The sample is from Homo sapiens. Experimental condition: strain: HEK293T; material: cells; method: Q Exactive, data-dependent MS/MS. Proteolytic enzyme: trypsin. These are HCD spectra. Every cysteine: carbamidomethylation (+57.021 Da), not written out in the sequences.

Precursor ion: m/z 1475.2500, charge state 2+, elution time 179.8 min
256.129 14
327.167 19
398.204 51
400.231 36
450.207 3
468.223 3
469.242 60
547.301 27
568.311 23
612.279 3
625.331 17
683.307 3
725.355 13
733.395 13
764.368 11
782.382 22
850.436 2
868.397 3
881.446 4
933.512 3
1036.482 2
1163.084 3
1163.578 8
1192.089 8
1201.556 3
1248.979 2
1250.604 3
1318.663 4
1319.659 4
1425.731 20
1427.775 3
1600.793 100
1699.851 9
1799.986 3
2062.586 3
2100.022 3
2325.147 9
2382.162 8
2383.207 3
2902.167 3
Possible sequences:
#1 [+42.0106]-AAAAAAVGPGAGGAGSAVPGGAGPCATVSVFPGAR, fairly confident, 90%
Modified residues: acetylation on the N-terminus | Chemical formula: C126H201N39O41S | Calculated monoisotopic mass: 2948.4563 Da | From protein: Histone-arginine methyltransferase CARM1 (CARM1, Q86X55) | Location: 2-36 | Precursor neutral mass: 2948.485 Da | Order taken from the database: A1-A3, P9-A11, G12-A17, P19-A22, G23-A26, T27-V28, S29-V30, P32-R35
Identified fragments:
b3: 256.129
b4: 327.167
b5: 398.204
y4: 400.231
b6: 469.242
y5: 547.301
b7: 568.311
b8: 625.331
y7: 733.395
b11: 850.436
y9: 933.512
y27 2+: 1163.084
y27 2+ isotope: 1163.578
b17: 1250.604
y13: 1318.663
y13 isotope: 1319.659
y17: 1600.793
y18: 1699.851
y24: 2100.022
y27: 2325.147
y28: 2382.162